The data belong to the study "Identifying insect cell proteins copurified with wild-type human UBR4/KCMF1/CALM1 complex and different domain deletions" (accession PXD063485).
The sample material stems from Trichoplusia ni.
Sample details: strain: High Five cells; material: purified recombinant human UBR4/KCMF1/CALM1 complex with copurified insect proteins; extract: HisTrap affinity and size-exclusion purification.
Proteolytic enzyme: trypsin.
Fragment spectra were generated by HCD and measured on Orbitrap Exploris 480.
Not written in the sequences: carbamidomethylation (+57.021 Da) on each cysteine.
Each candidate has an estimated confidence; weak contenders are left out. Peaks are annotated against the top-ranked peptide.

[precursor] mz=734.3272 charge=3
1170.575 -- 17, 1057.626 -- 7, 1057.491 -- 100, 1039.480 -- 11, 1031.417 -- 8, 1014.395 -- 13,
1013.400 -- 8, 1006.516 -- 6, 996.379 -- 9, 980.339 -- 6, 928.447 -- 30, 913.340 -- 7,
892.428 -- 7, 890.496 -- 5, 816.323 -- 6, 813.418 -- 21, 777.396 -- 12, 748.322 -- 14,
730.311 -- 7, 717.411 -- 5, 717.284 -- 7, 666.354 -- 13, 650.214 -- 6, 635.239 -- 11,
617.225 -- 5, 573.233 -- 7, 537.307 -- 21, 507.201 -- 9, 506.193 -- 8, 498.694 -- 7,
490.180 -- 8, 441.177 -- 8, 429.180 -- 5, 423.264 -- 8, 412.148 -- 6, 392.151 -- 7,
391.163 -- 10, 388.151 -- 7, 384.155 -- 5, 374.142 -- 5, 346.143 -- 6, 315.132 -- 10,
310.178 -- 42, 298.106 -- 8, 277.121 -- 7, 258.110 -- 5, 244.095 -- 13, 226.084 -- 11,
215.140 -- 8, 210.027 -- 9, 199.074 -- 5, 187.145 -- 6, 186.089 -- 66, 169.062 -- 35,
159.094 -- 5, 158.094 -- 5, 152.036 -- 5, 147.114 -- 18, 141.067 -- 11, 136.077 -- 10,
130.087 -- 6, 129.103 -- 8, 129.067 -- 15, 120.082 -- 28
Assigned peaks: 147.114 (y1), 310.178 (y2), 423.264 (y3), 537.307 (y4), 666.354 (y5), 813.418 (y6), 928.447 (y7), 1057.491 (y8), 1170.575 (y9), 186.089 (b2), 315.132 (b3), 429.180 (b4), 573.233 (b6), 816.323 (b8), 1031.417 (b10), 129.103 (y1-H2O), 130.087 (y1-NH3), 1039.480 (y8-H2O), 169.062 (b2-NH3), 298.106 (b3-NH3), 412.148 (b4-NH3), 913.340 (b9-NH3), 1013.400 (b10-H2O), 158.094 (a2), 187.145 (int. TI-CO), 215.140 (int. TI), 226.084 (int. EN-H2O), 244.095 (int. EN), 258.110 (int. QE), 277.121 (int. FE), 388.151 (int. ENGS), 391.163 (int. FEN), 392.151 (int. EDF), 506.193 (int. DFEN), 120.082 (Imm-F), 136.077 (Imm-Y)
Leading candidate: GQENGSENNTIEDFENIYK (confident, 99%)
Formula: C92H137N25O38; Monoisotopic mass: 2199.9556 Da; Mass error: +1.9 ppm; Share of listed intensity explained: 73%; Bond coverage: 14 of 18; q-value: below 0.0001; Source protein: Kinesin-like protein KIF20B isoform X1 (LOC113499871, A0A7E5W7P1); Species: Trichoplusia ni; Measured neutral mass: 2199.960 Da; Order not shown by the fragments: G1-Q2, G5-S6, E7-N8, N9-T10